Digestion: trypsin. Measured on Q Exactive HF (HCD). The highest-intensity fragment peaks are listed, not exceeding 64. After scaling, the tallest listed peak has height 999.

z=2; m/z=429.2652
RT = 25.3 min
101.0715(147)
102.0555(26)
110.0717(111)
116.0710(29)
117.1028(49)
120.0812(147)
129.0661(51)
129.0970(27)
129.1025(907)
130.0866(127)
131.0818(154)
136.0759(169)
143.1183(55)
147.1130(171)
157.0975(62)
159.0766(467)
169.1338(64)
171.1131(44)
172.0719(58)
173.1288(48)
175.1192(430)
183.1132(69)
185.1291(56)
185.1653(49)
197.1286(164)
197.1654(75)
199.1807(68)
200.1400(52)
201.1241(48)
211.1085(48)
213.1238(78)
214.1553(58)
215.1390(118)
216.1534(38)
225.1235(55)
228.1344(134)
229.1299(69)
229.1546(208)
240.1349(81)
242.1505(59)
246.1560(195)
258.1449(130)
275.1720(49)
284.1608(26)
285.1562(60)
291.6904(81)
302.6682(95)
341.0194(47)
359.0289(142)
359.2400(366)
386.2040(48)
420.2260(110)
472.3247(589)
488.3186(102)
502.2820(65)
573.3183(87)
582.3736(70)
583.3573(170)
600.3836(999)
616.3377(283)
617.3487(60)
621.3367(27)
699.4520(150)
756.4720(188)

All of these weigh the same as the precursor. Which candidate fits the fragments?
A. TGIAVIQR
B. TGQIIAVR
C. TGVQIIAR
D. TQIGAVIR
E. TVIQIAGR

Candidate C: TGVQIIAR.

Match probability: 99%
Fragment matches:
- 101.0715: imm(Q)
- 129.1025: internal GV-CO
- 131.0818: a2
- 157.0975: internal GV
- 159.0766: b2
- 175.1192: y1
- 185.1291: internal IA
- 200.1400: internal VQ-CO
- 214.1553: internal QI-CO
- 228.1344: internal VQ
- 229.1299: y2-NH3
- 240.1349: b3-H2O
- 242.1505: internal QI
- 246.1560: y2
- 258.1449: b3
- 285.1562: internal GVQ
- 359.2400: y3
- 386.2040: b4
- 472.3247: y4
- 583.3573: y5-NH3
- 600.3836: y5
- 699.4520: y6
- 756.4720: y7